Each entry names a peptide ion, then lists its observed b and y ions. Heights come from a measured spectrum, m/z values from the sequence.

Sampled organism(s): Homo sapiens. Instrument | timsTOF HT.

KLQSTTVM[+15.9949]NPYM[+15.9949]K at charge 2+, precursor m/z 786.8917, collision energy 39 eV
294.148 44 y2
370.245 54 b3
457.212 48 y3
457.277 50 b4
554.264 55 y4
668.307 100 y5
758.441 49 b7
815.343 66 y6
905.476 48 b8
914.411 62 y7
1015.459 55 y8
1019.519 38 b9
1279.635 33 b11
1426.671 49 b12
1444.681 33 y12

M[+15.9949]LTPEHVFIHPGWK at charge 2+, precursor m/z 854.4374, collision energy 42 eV
261.127 88 b2
362.174 86 b3
487.266 100 y4
624.325 35 y5
725.329 77 b6
737.409 37 y6
884.478 34 y7
971.466 36 b8
983.546 41 y8
1084.550 34 b9
1221.609 46 b10
1346.700 68 y11
1447.748 63 y12

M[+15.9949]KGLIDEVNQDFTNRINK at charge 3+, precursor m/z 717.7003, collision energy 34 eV
446.243 49 b4
530.341 41 y4
559.327 33 b5
572.787 57 b10++
644.384 33 y5
674.354 27 b6
674.852 48 y11++
739.373 49 y12++
745.432 74 y6
796.887 78 y13++
803.397 54 b7
853.429 100 y14++
892.500 73 y7
902.465 59 b8
909.971 35 y15++
938.482 63 y16++
1007.527 29 y8
1016.508 60 b9
1135.585 31 y9
1249.628 49 y10
1259.594 40 b11

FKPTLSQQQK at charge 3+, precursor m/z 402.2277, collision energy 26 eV
294.181 71 b5++
403.230 93 y3
474.271 45 b4
531.289 100 y4
587.355 42 b5
618.321 86 y5
832.452 95 y7
929.505 37 y8

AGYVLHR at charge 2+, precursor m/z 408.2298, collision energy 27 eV
292.129 14 b3
312.178 62 y2
425.262 100 y3
524.330 62 y4
687.394 32 y5
744.415 25 y6

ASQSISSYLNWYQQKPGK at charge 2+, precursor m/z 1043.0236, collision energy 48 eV
287.135 38 b3
301.187 100 y3
374.167 51 b4
429.282 20 y4
487.251 36 b5
557.341 36 y5
574.283 47 b6
661.315 22 b7
685.399 88 y6
824.378 19 b8
848.462 16 y7
937.463 60 b9
1034.542 28 y8
1051.505 41 b10
1148.585 22 y9
1237.585 33 b11
1261.669 34 y10
1400.648 17 b12
1424.732 24 y11
1511.764 18 y12
1528.707 22 b13
1598.796 27 y13

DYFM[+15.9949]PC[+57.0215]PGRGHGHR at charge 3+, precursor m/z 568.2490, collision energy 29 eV
279.098 17 b2
426.166 19 b3
517.246 52 y9++
563.280 32 y5
565.773 100 y10++
639.291 32 y11++
712.825 42 y12++
830.285 17 b6